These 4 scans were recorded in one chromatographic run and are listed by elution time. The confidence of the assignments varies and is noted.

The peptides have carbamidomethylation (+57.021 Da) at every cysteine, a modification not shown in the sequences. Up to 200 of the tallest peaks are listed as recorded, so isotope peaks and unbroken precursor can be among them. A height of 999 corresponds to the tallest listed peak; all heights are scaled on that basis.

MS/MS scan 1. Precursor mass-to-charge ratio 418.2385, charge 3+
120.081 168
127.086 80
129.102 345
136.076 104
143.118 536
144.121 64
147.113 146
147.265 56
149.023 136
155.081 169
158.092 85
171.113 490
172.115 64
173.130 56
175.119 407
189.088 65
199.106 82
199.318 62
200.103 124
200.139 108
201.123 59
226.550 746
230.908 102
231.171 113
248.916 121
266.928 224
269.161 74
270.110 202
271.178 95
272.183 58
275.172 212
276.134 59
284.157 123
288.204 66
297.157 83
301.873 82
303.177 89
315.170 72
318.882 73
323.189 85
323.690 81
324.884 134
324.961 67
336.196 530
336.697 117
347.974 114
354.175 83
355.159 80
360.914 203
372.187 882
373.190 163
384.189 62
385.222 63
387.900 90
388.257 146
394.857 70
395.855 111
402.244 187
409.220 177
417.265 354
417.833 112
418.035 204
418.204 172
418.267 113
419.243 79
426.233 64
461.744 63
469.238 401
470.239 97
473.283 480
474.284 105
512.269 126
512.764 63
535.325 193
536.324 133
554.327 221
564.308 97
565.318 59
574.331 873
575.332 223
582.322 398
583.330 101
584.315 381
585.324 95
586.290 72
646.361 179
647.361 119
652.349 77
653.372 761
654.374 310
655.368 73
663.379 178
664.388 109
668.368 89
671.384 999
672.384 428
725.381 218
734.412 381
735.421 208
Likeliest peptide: KADGPLPTANIR
Confidence: high, 99%
Mods: none | Molecular formula: C54H93N17O17 | Cleavages seen: 10 of 11
Labelled peaks:
| m/z | ion |
|---|---|
| 671.38 | y6 |
| 372.19 | b4 |
| 574.33 | y5 |
| 653.37 | y6-H2O |
| 336.20 | y6²⁺ |
| 473.28 | y4 |
| 672.38 | y6 iso1 |
| 175.12 | y1 |
| 469.24 | b5 |
| 582.32 | b6 |
| 654.37 | y6-H2O iso1 |
| 575.33 | y5 iso1 |
| 554.33 | a6 |
| 270.11 | int(DGP) |
| 402.24 | y3 |
| 155.08 | int(GP) |
| 373.19 | b4 iso1 |
| 336.70 | y6²⁺ iso1 |
| 200.14 | b2 |
| 474.28 | y4 iso1 |
| 583.33 | b6 iso1 |
| 470.24 | b5 iso1 |
| 564.31 | b6-H2O |
| 271.18 | y2-NH3 |
| 158.09 | y1-NH3 |
| 297.16 | b3-H2O |
| 354.18 | b4-H2O |
| 199.11 | int(PT) |
| 127.09 | int(GP-CO) |
| 355.16 | b4-NH3 |
| 315.17 | b3 |
| 288.20 | y2 |
| 426.23 | b9²⁺ |
| 385.22 | y3-NH3 |
| 384.19 | int(PTAN) |
Likely interfering peptide: VAQFIGAK (2+), giving y1 147.11, b2 171.11, y3 275.17, y4 388.26, y5 535.33, y6 663.38

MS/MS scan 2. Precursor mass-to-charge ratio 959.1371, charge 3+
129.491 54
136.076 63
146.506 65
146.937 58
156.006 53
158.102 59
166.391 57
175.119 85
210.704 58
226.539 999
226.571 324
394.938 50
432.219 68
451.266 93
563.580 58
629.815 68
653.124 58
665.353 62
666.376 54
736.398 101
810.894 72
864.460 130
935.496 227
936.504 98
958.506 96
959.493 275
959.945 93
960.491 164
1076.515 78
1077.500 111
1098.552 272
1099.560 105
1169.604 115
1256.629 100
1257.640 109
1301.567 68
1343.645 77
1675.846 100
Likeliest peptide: AATDGQGPHAAVVTAANSSAYAQAVDYLR
Confidence: fairly high, 90%
Mods: none | Molecular formula: C123H191N37O43 | Cleavages seen: 10 of 28
Labelled peaks:
| m/z | ion |
|---|---|
| 1098.55 | y9 |
| 935.50 | y8 |
| 864.46 | y7 |
| 1169.60 | y10 |
| 1257.64 | y11 iso1 |
| 1099.56 | y9 iso1 |
| 736.40 | y6 |
| 1256.63 | y11 |
| 936.50 | y8 iso1 |
| 451.27 | y3 |
| 175.12 | y1 |
| 1076.52 | b12 |
| 1343.65 | y12 |
| 629.82 | b14-H2O²⁺ |
| 136.08 | immonium Y |

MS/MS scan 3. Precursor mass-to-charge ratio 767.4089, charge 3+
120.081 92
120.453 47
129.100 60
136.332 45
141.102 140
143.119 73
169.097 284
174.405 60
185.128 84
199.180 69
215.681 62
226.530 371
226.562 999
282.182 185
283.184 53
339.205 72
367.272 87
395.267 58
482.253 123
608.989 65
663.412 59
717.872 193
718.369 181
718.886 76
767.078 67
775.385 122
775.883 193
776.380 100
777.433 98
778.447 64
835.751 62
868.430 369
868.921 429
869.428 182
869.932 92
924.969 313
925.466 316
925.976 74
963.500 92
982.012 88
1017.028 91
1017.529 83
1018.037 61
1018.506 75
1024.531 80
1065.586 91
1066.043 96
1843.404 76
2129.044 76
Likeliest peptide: GLPALIWDGSVLDADEGIRFR
Confidence: fairly high, 90%
Mods: none | Molecular formula: C104H162N28O31 | Cleavages seen: 8 of 20
Labelled peaks:
| m/z | ion |
|---|---|
| 868.43 | y15²⁺ |
| 925.47 | y16²⁺ iso1 |
| 924.97 | y16²⁺ |
| 775.88 | y14²⁺ iso1 |
| 717.87 | y13²⁺ |
| 282.18 | int(LPA) |
| 718.37 | y13²⁺ iso1 |
| 482.25 | y8²⁺ |
| 775.39 | y14²⁺ |
| 776.38 | y14²⁺ iso2 |
| 777.43 | y6 |
| 963.50 | y8 |
| 120.08 | immonium F |
| 1017.03 | y18²⁺ |
| 1017.53 | y18²⁺ iso1 |
| 143.12 | a2 |
| 339.21 | b4 |
| 1018.04 | y18²⁺ iso2 |
| 395.27 | int(LPAL) |
| 283.18 | int(LPA) iso1 |

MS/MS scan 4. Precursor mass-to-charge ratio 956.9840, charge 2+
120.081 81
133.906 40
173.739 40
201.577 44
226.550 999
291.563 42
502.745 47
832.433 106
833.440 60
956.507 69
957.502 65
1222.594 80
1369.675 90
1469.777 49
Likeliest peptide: ISFPVFFNEPTSMLQR
Confidence: low, 60%
Labelled peaks:
| m/z | ion |
|---|---|
| 832.43 | y7 |
| 1369.68 | y11 |
| 120.08 | immonium F |
| 1222.59 | y10 |
| 833.44 | y7 iso1 |

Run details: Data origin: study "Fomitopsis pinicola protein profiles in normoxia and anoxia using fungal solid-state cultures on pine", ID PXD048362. The sample analysed here came from Fomitopsis pinicola. The digesting enzyme was trypsin. Which instrument? Orbitrap Exploris 480.